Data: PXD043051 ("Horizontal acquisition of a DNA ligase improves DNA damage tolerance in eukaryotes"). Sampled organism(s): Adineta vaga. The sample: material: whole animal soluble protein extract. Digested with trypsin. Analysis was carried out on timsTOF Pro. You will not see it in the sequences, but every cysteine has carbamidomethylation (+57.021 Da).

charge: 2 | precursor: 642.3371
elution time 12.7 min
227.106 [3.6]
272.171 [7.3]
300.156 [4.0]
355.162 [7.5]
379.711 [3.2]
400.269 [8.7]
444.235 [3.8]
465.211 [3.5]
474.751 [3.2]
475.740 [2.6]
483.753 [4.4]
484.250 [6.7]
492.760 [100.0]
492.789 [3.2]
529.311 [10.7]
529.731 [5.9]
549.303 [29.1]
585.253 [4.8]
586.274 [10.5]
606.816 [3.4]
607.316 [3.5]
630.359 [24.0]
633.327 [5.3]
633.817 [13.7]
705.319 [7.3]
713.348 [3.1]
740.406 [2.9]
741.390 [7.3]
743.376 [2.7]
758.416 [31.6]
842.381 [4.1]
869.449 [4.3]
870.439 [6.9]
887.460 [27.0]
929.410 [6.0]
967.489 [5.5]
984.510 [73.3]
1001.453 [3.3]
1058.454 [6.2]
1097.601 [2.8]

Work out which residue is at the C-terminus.
R, that is, arginine.

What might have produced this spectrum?
ADLPEQTEKPR, 99%

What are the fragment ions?
y2 272.17
b3 300.16
internal PEQ 355.16
y6++ 379.71
y3 400.27
y7++ 444.24
y8-H2O++ 483.75
y8-NH3++ 484.25
y8++ 492.76
y4 529.31
y9++ 549.30
internal PEQTE 585.25
y10++ 606.82
y10++ 13C 607.32
y5 630.36
p-H2O++ 633.33
p-NH3++ 633.82
internal PEQTEK 713.35
y6-H2O 740.41
y6-NH3 741.39
y6 758.42
y7-H2O 869.45
y7-NH3 870.44
y7 887.46
y8-NH3 967.49
y8 984.51
y9 1097.60

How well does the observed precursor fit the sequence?
Against the calculated m/z of 642.3331, the error is +6.2 ppm.

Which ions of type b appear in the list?
b3.

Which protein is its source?
Uncharacterized protein (EDS130_LOCUS3337, A0A813QQ19, Adineta ricciae), residues 186 to 196 (other genes whose proteins hold it: 2).

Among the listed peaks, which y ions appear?
y2, y3, y4, y5, y6, y7, y8, y9 and y10.